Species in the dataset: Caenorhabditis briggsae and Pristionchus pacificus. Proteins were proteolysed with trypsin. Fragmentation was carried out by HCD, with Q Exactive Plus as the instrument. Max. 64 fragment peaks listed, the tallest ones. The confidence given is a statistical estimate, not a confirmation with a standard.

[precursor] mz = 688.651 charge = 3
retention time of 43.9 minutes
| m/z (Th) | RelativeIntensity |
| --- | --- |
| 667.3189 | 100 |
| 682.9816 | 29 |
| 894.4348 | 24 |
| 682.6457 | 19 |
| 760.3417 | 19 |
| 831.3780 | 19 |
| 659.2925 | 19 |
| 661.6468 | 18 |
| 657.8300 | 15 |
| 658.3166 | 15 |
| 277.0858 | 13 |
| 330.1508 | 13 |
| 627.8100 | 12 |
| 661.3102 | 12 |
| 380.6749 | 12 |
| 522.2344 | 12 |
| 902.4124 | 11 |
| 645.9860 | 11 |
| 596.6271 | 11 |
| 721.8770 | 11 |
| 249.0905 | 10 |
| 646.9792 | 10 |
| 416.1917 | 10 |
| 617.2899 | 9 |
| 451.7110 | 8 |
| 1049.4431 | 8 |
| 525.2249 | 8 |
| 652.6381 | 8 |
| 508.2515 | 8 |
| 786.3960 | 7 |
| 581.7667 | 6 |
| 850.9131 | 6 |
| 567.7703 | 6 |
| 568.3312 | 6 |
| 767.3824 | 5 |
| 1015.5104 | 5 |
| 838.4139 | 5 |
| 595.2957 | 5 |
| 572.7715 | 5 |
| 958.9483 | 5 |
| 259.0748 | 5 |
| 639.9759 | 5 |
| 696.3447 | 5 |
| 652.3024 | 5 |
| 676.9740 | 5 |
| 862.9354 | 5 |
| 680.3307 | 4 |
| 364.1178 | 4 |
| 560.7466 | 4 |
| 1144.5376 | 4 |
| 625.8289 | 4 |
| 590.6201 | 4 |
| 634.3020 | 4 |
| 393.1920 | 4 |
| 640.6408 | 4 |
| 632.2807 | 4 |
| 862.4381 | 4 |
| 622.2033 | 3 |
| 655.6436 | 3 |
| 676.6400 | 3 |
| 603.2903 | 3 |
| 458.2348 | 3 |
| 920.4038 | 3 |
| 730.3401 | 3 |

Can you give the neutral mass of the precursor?
By the relation M = (m/z − 1.00728) × 3, M is 2062.931 Da.

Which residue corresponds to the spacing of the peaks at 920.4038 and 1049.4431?
It works out to 129.0393, which fits glutamate (E) (residue mass 129.0426).

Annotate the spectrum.
* 249.0905 = a2
* 259.0748 = b2-H2O
* 277.0858 = b2
* 330.1508 = y5++
* 364.1178 = b3
* 380.6749 = y6++
* 393.1920 = y3
* 416.1917 = y7++
* 451.7110 = y8++
* 458.2348 = y4-CH4SO
* 508.2515 = y9++
* 522.2344 = y4
* 525.2249 = b9++
* 572.7715 = y10++
* 581.7667 = b10++
* 595.2957 = y5-CH4SO
* 596.6271 = y16+++
* 617.2899 = b11++
* 622.2033 = b5
* 625.8289 = y12-CH4SO++
* 657.8300 = y12++
* 659.2925 = y5
* 667.3189 = parent-CH4SO+++
* 682.6457 = parent-H2O+++
* 682.9816 = parent-NH3+++
* 696.3447 = y6-CH4SO
* 721.8770 = y13++
* 760.3417 = y6
* 767.3824 = y7-CH4SO
* 786.3960 = y14++
* 831.3780 = y7
* 838.4139 = y8-CH4SO
* 850.9131 = y15++
* 862.4381 = y16-CH4SO++
* 862.9354 = y16-CH4SO++ M+1
* 894.4348 = y16++
* 902.4124 = y8
* 920.4038 = b8
* 958.9483 = y17++
* 1015.5104 = y9
* 1049.4431 = b9
* 1144.5376 = y10

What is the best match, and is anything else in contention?
#1 M[+15.9949]ESEEKGIELAATHEM[+15.9949]AR | very strong